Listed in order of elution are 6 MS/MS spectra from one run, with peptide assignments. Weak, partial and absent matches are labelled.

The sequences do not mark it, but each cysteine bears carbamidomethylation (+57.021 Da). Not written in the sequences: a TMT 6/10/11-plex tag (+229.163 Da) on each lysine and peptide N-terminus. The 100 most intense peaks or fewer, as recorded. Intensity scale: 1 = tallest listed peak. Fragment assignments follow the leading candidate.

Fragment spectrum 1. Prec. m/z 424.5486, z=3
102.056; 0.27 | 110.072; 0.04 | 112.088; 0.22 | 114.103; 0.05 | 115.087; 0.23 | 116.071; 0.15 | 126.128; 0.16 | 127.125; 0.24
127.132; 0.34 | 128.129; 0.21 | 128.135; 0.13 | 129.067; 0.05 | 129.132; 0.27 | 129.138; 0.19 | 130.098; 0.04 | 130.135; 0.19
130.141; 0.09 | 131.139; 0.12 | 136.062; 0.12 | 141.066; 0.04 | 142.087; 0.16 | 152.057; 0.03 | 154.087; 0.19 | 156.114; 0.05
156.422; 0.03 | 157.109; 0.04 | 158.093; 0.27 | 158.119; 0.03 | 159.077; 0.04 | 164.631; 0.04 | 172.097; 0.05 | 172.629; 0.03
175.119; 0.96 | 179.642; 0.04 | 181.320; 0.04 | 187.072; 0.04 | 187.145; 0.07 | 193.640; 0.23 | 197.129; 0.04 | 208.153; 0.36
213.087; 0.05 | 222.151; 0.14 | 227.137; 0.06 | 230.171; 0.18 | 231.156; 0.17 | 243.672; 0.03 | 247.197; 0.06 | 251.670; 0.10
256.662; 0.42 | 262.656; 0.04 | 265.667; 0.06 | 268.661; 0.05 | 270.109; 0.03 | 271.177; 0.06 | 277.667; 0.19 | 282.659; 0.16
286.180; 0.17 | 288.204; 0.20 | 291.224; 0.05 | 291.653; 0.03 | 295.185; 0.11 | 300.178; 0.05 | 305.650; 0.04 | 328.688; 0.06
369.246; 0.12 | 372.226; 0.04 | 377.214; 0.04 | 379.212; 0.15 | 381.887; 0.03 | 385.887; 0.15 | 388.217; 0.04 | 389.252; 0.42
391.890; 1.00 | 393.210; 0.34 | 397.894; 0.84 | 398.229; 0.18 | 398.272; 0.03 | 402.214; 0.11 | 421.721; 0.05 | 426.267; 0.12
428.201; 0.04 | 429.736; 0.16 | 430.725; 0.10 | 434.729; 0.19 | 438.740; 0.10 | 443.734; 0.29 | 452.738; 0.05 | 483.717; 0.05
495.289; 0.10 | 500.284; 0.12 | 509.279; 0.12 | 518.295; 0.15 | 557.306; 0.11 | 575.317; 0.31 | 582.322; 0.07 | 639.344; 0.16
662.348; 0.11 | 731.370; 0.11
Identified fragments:
175.119: y1
288.204: y2
389.252: y3
518.295: y4
575.317: y5
662.348: y6
193.640: b1 2+
222.151: b2 2+
305.650: b3 2+
157.109: y1-H2O
158.093: y1-NH3
271.177: y2-NH3
372.226: y3-NH3
500.284: y4-H2O
557.306: y5-H2O
731.370: y7-H3PO4
426.267: b2-NH3
256.662: b3-H3PO4 2+
300.178: b4-H3PO4 2+
328.688: b5-H3PO4 2+
393.210: b6-H3PO4 2+
443.734: b7-H3PO4 2+
483.717: b7-H2O 2+
391.890: precursor-H3PO4 3+
159.077: internal-GE-CO
187.072: internal-GE
102.056: imm. E
112.088: imm. R-NH3
230.171: tag ion
126.128: tag reporter
127.125: tag reporter
127.132: tag reporter
128.129: tag reporter
128.135: tag reporter
129.132: tag reporter
129.138: tag reporter
130.135: tag reporter
130.141: tag reporter
131.139: tag reporter
Proposed sequence: RGS[Phospho]SGETLR
Assignment confidence: 98%
Chemical formula: C45[13C]4H88N16[15N]O20P | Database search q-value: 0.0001 | Source protein: Metabotropic glutamate receptor 5 (Grm5, Q3UVX5) | Residues whose order the peaks leave open: none

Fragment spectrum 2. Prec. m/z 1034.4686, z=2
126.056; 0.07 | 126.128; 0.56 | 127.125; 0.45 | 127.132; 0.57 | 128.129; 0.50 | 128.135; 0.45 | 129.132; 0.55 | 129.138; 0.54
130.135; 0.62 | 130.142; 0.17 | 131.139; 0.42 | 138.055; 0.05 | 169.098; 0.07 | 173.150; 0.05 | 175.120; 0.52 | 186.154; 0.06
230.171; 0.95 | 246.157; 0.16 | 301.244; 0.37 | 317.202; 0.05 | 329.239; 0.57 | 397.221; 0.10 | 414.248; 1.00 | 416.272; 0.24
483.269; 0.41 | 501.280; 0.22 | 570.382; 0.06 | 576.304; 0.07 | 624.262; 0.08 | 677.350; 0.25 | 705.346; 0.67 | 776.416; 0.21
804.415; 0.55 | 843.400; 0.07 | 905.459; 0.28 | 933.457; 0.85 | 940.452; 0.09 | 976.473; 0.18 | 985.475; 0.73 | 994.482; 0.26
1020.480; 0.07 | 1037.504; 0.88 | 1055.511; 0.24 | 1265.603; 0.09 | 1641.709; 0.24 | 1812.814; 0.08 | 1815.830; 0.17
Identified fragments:
175.120: y1
246.157: y2
414.248: y4
329.239: b1
416.272: b2
576.304: b3
705.346: b4
804.415: b5
933.457: b6
397.221: y4-NH3
483.269: y5-H3PO4
843.400: y9-H3PO4
940.452: y10-H3PO4
1037.504: y11-H3PO4
1641.709: y16-H3PO4
301.244: a1
677.350: a4
776.416: a5
905.459: a6
985.475: precursor-H3PO4 2+
169.098: internal-PA
230.171: tag ion
126.128: tag reporter
127.125: tag reporter
127.132: tag reporter
128.129: tag reporter
128.135: tag reporter
129.132: tag reporter
129.138: tag reporter
130.135: tag reporter
130.142: tag reporter
131.139: tag reporter
Proposed sequence: VSCEVEPPGTSDS[Phospho]PAAR
Assignment confidence: 70%
Lower-ranked matches: VSCEVEPPGTS[Phospho]DSPAAR 20%; VSCEVEPPGT[Phospho]SDSPAAR 10%
Source protein: Ral guanine nucleotide dissociation stimulator-like 2 (Rgl2, Q61193)

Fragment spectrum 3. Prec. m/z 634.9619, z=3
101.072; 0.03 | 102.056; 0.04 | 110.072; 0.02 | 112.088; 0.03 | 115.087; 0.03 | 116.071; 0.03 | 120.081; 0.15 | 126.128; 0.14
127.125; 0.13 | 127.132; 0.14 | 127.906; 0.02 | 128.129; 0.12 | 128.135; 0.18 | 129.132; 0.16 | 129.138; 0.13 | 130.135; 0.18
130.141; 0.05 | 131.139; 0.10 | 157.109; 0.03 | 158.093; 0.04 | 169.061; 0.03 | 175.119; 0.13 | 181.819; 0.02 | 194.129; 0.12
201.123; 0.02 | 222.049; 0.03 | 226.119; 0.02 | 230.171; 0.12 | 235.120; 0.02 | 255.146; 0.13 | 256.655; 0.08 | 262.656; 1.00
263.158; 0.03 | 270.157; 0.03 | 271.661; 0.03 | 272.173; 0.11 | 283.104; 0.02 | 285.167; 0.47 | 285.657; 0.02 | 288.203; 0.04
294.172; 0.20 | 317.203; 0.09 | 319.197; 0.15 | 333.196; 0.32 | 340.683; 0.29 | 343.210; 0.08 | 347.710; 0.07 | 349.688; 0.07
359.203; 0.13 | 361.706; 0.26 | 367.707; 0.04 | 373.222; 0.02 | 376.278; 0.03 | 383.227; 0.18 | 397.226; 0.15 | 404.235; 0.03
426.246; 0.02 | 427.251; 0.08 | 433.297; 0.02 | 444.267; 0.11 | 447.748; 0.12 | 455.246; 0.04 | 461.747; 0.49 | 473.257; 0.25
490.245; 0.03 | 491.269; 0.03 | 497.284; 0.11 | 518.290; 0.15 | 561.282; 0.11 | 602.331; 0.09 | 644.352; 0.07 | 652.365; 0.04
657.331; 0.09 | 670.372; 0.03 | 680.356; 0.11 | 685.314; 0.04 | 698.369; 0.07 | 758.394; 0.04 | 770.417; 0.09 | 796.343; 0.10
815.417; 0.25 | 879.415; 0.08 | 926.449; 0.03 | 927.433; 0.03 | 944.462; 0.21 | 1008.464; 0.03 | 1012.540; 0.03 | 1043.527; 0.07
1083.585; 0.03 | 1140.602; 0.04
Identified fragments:
175.119: y1
272.173: y2
343.210: y3
490.245: y4
561.282: y5
879.415: y8
1008.464: y9
317.203: b1
404.235: b2
796.343: b5
157.109: y1-H2O
158.093: y1-NH3
255.146: y2-NH3
426.246: y4-CH4SO
497.284: y5-CH4SO
644.352: y6-CH4SO
758.394: y7-CH4SO
815.417: y8-CH4SO
944.462: y9-CH4SO
1043.527: y10-CH4SO
473.257: b3-H3PO4
698.369: b5-H3PO4
101.072: imm. Q
102.056: imm. E
112.088: imm. R-NH3
120.081: imm. F
230.171: tag ion
126.128: tag reporter
127.125: tag reporter
127.132: tag reporter
128.129: tag reporter
128.135: tag reporter
129.132: tag reporter
129.138: tag reporter
130.135: tag reporter
130.141: tag reporter
131.139: tag reporter
Proposed sequence: SSS[Phospho]PQVEGNFAM[Oxidation]APR
Assignment confidence: 98%
Chemical formula: C74[13C]4H125N21[15N]O29PS | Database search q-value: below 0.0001 | Source protein: Protein angel homolog 1 (Angel1, Q8VCU0) | Residues whose order the peaks leave open: S3-Q5, G8-F10

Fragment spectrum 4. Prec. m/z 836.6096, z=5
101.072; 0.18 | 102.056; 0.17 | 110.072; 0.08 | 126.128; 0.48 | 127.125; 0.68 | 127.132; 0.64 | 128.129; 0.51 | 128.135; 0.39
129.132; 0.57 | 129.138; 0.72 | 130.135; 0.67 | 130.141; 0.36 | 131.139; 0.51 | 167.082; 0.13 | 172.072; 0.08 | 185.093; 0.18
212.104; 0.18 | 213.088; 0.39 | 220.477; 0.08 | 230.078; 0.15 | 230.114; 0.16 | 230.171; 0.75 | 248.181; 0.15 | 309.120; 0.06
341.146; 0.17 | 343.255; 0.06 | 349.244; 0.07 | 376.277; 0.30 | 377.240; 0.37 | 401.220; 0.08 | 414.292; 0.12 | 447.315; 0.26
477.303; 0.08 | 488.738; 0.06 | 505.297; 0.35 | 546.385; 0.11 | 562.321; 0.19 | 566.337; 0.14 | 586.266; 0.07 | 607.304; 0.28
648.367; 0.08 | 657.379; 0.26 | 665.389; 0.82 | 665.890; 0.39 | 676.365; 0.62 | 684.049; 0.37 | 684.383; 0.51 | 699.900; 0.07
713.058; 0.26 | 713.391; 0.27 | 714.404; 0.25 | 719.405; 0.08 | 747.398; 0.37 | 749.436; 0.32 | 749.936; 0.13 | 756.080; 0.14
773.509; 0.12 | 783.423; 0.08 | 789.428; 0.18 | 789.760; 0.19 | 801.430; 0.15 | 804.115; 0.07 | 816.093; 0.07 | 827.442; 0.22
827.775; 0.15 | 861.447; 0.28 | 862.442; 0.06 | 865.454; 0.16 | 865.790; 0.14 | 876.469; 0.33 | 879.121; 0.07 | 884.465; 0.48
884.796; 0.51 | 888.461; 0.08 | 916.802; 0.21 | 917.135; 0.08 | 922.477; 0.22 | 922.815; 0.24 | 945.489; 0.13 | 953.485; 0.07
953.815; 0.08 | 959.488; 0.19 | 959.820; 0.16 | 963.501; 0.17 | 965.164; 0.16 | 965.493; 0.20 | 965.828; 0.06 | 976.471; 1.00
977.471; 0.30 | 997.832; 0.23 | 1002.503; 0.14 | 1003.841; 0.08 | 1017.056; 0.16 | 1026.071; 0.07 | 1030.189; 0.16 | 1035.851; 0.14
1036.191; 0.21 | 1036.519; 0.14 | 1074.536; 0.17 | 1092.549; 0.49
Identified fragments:
376.277: y1
447.315: y2
546.385: y3
773.509: y5
566.337: y8 2+
665.389: y10 2+
997.832: y25 3+
377.240: b1
505.297: b2
562.321: b3
676.365: b4
747.398: b5
861.447: b6
976.471: b7
699.900: y11-H3PO4 2+
749.436: y12-H3PO4 2+
789.428: y12-H2O 2+
349.244: a1
477.303: a2
648.367: a4
719.405: a5
341.146: internal-PDQ
101.072: imm. Q
230.171: tag ion
126.128: tag reporter
127.125: tag reporter
127.132: tag reporter
128.129: tag reporter
128.135: tag reporter
129.132: tag reporter
129.138: tag reporter
130.135: tag reporter
130.141: tag reporter
131.139: tag reporter
665.890: y10 2+ M+1
749.936: y12-H3PO4 2+ M+1
977.471: b7 M+1
Proposed sequence: FQGNANDPDQNGNNTQSPPSRDVS[Phospho]PTSRDNLVAK
Assignment confidence: 95%
Chemical formula: C164[13C]8H275N52[15N]2O65P | Source protein: Cortactin-binding protein 2 (Cttnbp2, B9EJA2) | Residues whose order the peaks leave open: P8-D9, Q10-S24, P25-T26, S27-D29, N30-L31

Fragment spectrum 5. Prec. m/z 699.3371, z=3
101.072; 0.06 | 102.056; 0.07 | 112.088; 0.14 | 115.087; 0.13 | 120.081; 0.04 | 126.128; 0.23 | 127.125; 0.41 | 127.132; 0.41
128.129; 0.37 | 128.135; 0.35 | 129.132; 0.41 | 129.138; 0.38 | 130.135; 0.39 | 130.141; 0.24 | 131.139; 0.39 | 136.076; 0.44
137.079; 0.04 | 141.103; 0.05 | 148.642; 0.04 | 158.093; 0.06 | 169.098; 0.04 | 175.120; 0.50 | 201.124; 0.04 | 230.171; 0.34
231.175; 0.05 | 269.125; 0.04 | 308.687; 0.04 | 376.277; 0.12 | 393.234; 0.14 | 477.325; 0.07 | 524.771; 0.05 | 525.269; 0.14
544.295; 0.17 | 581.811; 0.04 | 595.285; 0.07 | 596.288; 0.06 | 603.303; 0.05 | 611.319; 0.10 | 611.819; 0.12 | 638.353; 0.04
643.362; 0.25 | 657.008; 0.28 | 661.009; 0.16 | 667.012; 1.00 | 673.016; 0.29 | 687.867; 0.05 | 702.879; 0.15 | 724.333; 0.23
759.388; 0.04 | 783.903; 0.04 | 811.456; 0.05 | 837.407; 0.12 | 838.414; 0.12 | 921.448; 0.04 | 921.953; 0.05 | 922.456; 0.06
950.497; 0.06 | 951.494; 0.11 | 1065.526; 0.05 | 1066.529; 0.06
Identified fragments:
175.120: y1
595.285: y4
724.333: y5
837.407: y6
950.497: y7
1065.526: y8
611.319: y9 2+
393.234: b1
158.093: y1-NH3
524.771: b7-H3PO4 2+
783.903: b11-H3PO4 2+
101.072: imm. Q
102.056: imm. E
112.088: imm. R-NH3
136.076: imm. Y
230.171: tag ion
126.128: tag reporter
127.125: tag reporter
127.132: tag reporter
128.129: tag reporter
128.135: tag reporter
129.132: tag reporter
129.138: tag reporter
130.135: tag reporter
130.141: tag reporter
131.139: tag reporter
137.079: imm. Y M+1
231.175: tag ion M+1
596.288: y4 M+1
611.819: y9 2+ M+1
838.414: y6 M+1
1066.529: y8 M+1
Proposed sequence: YS[Phospho]SLDRDLIEYQER
Assignment confidence: 50%
Lower-ranked matches: YSS[Phospho]LDRDLIEYQER 50%
Source protein: DENN domain-containing protein 2A (Dennd2a, Q8C4S8)

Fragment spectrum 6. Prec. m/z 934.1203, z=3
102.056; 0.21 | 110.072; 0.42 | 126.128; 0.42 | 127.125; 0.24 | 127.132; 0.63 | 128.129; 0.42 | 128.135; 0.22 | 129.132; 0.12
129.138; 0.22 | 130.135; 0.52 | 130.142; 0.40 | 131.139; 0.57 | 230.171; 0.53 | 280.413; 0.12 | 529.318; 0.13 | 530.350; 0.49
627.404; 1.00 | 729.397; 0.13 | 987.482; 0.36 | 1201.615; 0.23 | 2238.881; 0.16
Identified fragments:
530.350: y3
627.404: y4
529.318: b3
729.397: b5
987.482: b7
1201.615: b9
102.056: imm. E
110.072: imm. H
230.171: tag ion
126.128: tag reporter
127.125: tag reporter
127.132: tag reporter
128.129: tag reporter
128.135: tag reporter
129.132: tag reporter
129.138: tag reporter
130.135: tag reporter
130.142: tag reporter
131.139: tag reporter
Proposed sequence: AVEAEEELTVAYGYDHS[Phospho]PPGK
Assignment confidence: 55%
Lower-ranked matches: AVEAEEELTVAYGY[Phospho]DHSPPGK 20%; AVEAEEELTVAY[Phospho]GYDHSPPGK 15%
Source protein: Histone-lysine N-methyltransferase SETD7 (Setd7, Q8VHL1)

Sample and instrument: Sampled organism(s): Mus musculus. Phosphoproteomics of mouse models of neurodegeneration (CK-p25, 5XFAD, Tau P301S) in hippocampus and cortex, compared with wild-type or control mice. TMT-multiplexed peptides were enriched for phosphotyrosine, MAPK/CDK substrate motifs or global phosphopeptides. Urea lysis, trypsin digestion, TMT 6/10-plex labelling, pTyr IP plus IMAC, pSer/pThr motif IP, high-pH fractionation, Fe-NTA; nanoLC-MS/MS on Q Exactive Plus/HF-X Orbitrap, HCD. Sample details: method: TMT labelled, phosphopeptide enrichment, LC-MS/MS. Proteins were digested with trypsin. Tandem mass spectra were obtained by HCD.